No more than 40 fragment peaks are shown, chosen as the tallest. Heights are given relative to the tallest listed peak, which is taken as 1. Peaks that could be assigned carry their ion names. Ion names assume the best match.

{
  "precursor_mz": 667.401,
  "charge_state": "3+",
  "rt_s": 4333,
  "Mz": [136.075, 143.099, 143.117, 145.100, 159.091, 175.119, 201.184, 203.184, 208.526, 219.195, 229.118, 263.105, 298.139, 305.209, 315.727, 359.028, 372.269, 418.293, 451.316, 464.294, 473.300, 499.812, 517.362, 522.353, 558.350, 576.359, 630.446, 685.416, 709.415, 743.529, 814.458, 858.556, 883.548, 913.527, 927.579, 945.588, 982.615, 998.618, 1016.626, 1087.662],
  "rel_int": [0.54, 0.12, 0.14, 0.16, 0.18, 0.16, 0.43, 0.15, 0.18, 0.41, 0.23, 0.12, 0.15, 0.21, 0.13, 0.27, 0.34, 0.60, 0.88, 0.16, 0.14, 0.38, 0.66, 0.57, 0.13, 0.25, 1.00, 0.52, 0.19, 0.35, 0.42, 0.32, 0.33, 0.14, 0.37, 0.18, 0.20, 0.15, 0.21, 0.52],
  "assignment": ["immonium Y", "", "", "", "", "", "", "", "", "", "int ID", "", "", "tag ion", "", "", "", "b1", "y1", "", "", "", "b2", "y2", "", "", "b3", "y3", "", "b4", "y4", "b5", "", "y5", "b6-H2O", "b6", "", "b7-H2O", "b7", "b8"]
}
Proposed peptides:
- [iTRAQ8plex]-IVLIDSAAVEYAK[iTRAQ8plex] - 99%
Chemical formula: C78[13C]14H154N20[15N]2O26
Theoretical neutral mass: 1999.1815 Da
Bond coverage: 12 of 12
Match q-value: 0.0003
Neutral mass: 1999.181 Da
Order not fixed by the main ion series: none

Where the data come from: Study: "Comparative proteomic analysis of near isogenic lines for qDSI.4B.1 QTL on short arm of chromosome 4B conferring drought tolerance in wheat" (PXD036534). The sample was prepared from Triticum aestivum. Sample conditions: strain: near-isogenic line pair qDSI.4B.1-8; material: flag leaf; time: 7 days after anthesis; fraction: 8. Digestion of the proteins employed trypsin. These spectra were measured on Q Exactive HF.